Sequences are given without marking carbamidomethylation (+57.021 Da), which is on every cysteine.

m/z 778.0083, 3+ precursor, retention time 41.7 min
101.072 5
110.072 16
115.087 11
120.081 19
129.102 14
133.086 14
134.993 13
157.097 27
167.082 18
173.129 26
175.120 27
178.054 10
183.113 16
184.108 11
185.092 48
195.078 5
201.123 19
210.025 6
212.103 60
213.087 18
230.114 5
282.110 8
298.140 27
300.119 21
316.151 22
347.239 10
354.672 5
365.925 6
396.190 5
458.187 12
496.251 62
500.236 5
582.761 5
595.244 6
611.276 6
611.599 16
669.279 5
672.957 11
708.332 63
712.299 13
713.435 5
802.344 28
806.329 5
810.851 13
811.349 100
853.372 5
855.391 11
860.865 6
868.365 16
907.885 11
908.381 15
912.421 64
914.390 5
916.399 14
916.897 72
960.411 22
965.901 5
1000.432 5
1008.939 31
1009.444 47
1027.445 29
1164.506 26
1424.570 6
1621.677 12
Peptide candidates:
1) LSDPSPNPTGSDHN(+0.98)GFPDSSFR (prob. 99%)
Modifications: deamidation on N14
Precursor error: -0.4 ppm
Source protein: Methylcytosine dioxygenase TET1 (Tet1, Q3URK3)
Residues: 269-290
Annotation:
101.072 5 unknown
110.072 16 immonium H
115.087 11 unknown
120.081 19 immonium F
129.102 14 unknown
133.086 14 unknown
134.993 13 unknown
157.097 27 int(PS-CO)
167.082 18 int(PS-H2O)
173.129 26 a2+
175.120 27 y1+
178.054 10 unknown
183.113 16 b2-H2O+
184.108 11 int(PN-CO)
185.092 48 int(PS)
195.078 5 unknown
201.123 19 b2+
210.025 6 unknown
212.103 60 int(PN)
213.087 18 int(DP)
230.114 5 unknown
282.110 8 int(SDP-H2O)
298.140 27 b3-H2O+
300.119 21 int(SDP)
316.151 22 b3+
347.239 10 unknown
354.672 5 y6++
365.925 6 unknown
396.190 5 int(PSPN)
458.187 12 int(PTGSD)
496.251 62 y4+
500.236 5 b5+
582.761 5 y10++
595.244 6 int(PTGSDH)
611.276 6 y5+
611.599 16 unknown
669.279 5 unknown
672.957 11 y19+++
708.332 63 y6+
712.299 13 y13++
713.435 5 unknown
802.344 28 y15-H2O++
806.329 5 unknown
810.851 13 unknown
811.349 100 y15++
853.372 5 unknown
855.391 11 unknown
860.865 6 unknown
868.365 16 y16++
907.885 11 y17-H2O++
908.381 15 y17-NH3++
912.421 64 y8+
914.390 5 unknown
916.399 14 unknown
916.897 72 y17++
960.411 22 y18++
965.901 5 unknown
1000.432 5 y19-NH3++
1008.939 31 y19++
1009.444 47 y9-H2O+
1027.445 29 y9+
1164.506 26 y10+
1424.570 6 unknown
1621.677 12 y15+

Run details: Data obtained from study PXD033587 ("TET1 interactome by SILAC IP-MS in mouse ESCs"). Sample origin: Mus musculus. Recorded for this sample: material: embryonic stem cells; silac mix: Tet1 FLAG IP (light) vs empty vector IP (heavy). Protein cleavage by trypsin. Note that the data were acquired on LTQ Orbitrap Velos with HCD fragmentation.